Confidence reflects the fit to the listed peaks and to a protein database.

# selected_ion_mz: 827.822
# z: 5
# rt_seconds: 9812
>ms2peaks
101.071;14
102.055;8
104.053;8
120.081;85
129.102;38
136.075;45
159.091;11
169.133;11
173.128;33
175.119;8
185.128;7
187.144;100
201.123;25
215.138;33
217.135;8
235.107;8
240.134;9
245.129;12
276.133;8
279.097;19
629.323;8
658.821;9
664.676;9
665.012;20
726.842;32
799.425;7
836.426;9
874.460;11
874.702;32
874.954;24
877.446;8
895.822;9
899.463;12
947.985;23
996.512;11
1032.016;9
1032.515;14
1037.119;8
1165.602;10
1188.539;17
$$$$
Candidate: TLYDFPGNDAEDLPFKKGEILVIIEKPEEQWWSAR at M+1
P(correct): 50%
Other possibilities: TLYDFPGN[Deamidated]DAEDLPFKKGEILVIIEKPEEQWWSAR (10%)
Precursor neutral mass: 4134.074 Da (M+1 peak)
Peak identities (first sequence):
187.144	a2
120.081	imm F
136.075	imm Y
215.138	b2
279.097	int(YD)
1188.539	y9
101.071	imm Q
245.129	int(FP)
159.091	imm W
1165.602	y30+++
836.426	y13++
658.821	y10++
217.135	int(FP-CO)
877.446	y14-NH3++
102.055	imm E
175.119	y1

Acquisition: Species of origin: Homo sapiens. Enzymatic digestion was performed using trypsin. Fragmentation by HCD.